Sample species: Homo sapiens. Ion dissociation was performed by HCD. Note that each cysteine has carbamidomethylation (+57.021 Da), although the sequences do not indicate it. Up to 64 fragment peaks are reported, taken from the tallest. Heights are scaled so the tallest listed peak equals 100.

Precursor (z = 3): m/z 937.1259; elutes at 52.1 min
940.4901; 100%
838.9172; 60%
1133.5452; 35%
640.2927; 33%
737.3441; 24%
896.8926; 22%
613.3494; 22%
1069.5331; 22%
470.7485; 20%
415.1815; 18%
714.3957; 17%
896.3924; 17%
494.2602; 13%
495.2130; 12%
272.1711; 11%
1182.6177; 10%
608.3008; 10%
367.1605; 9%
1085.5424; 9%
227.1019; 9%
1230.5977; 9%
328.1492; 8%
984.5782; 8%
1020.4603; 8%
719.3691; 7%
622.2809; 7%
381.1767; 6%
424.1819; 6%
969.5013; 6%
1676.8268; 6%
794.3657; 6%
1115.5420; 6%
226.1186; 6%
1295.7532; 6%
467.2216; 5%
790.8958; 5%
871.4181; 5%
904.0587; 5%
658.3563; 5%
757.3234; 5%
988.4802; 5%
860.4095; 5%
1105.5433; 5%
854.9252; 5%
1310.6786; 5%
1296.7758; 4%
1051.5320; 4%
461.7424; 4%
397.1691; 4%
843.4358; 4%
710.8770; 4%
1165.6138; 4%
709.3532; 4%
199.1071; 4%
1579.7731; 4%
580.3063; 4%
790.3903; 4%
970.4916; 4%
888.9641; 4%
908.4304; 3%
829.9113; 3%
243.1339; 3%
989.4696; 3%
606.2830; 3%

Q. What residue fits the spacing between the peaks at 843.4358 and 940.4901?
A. Between the peaks lies a gap of 97.0543, matching proline (P), for which the residue mass is 97.0528.

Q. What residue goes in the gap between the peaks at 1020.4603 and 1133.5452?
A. A residue mass of 113.0841, that of leucine or isoleucine (L/I), matches the observed gap of 113.0849.

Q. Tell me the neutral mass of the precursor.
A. 2808.356 Da, found by subtracting 1.00728 from the m/z and multiplying the difference by 3.

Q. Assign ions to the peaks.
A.
| m/z | ion |
|---|---|
| 940.4901 | y(8) |
| 838.9172 | y(16)^2+ |
| 1133.5452 | b(11) |
| 640.2927 | b(6) |
| 737.3441 | b(7) |
| 613.3494 | y(5) |
| 1069.5331 | y(9) |
| 470.7485 | y(8)^2+ |
| 415.1815 | b(4) |
| 714.3957 | y(6) |
| 494.2602 | internal-PGPEL |
| 272.1711 | y(2) |
| 1182.6177 | y(10) |
| 367.1605 | internal-PPGD |
| 1085.5424 | y(21)^2+ |
| 227.1019 | internal-EP |
| 1230.5977 | b(12) |
| 328.1492 | internal-TEP |
| 1020.4603 | b(10) |
| 622.2809 | b(6)-18 |
| 381.1767 | internal-PGPE |
| 424.1819 | internal-PPGDG |
| 1676.8268 | y(16) |
| 794.3657 | b(8) |
| 1115.5420 | b(11)-18 |
| 226.1186 | internal-PQ |
| 790.8958 | y(15)^2+ isotope |
| 1105.5433 | a(11) |
| 1310.6786 | y(12) |
| 461.7424 | y(8)-18^2+ |
| 397.1691 | b(4)-18 |
| 843.4358 | y(7) |
| 709.3532 | a(7) |
| 199.1071 | internal-TP |
| 1579.7731 | y(15) |
| 790.3903 | y(15)^2+ |
| 829.9113 | y(16)-18^2+ |
| 243.1339 | internal-EL |
| 606.2830 | internal-PQPGPE |

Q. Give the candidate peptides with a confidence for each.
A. PSTEPQPGPELPPGDGALEPETPMLPR
Confidence: 0.99

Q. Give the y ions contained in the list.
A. y2, y5, y6, y7, y8, y9, y10, y12, y15, y16 and y21.

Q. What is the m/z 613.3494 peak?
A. The peak at m/z 613.3494 is y(5): the last 5 residues (PMLPR), charge 1+.

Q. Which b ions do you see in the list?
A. b4, b6, b7, b8, b10, b11 and b12.